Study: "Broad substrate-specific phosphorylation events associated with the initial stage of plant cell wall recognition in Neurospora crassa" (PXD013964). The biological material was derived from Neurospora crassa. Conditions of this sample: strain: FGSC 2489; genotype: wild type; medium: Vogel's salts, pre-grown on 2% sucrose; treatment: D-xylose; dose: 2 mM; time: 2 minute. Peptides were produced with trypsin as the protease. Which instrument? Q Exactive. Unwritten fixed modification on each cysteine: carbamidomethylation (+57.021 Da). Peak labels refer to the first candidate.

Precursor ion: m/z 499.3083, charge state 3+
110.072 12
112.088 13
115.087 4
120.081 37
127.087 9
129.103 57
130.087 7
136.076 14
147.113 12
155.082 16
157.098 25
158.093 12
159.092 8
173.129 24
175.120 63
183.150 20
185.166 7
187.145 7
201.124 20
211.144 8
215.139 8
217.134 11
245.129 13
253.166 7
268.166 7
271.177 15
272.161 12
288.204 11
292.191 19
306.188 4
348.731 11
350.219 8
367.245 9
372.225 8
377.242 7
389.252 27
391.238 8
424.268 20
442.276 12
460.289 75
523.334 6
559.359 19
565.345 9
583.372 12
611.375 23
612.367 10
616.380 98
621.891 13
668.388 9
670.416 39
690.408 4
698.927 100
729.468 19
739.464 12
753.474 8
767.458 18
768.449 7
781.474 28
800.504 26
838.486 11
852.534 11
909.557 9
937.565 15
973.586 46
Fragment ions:
175.120 → y1 +R
288.204 → y2 +L
389.252 → y3 +T
460.289 → y4 +A
559.359 → y5 +V
616.380 → y6 +G
729.468 → y7 +I
973.586 → y9 +PF
565.345 → y10²⁺ +R
621.891 → y11²⁺ +I
670.416 → y12²⁺ +P
698.927 → y13²⁺ +G
157.098 → b2 +VG
523.334 → b5 +PIR
767.458 → b7 +PF
937.565 → b9 +IG
158.093 → y1-NH3
271.177 → y2-NH3
372.225 → y3-NH3
442.276 → y4-H2O
690.408 → y13-NH3²⁺
253.166 → b5-H2O²⁺
129.103 → a2
739.464 → a7
127.087 → GP-CO internal
155.082 → GP internal
183.150 → PI-CO internal
187.145 → TL-CO internal
211.144 → PI internal
215.139 → TL internal
217.134 → PF-CO internal
245.129 → PF internal
268.166 → GPI internal
272.161 → VAT internal
367.245 → PIR internal
424.268 → GPIR internal
112.088 → imm(R-NH3)
120.081 → imm(F)
Candidates, best first:
1. VGPIRPFIGVATLR | 99%
Modified residues: none
Molecular formula: C70H118N20O16
Monoisotopic mass: 1494.9035 Da
Intensity explained: 74%
Bonds covered: 12 of 13
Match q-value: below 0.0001
From protein: eIF-2-alpha kinase activator GCN1 (NCU05803, Q7S5P0)
Protein positions: 945-958
Species: Neurospora crassa
Precursor neutral mass: 1494.903 Da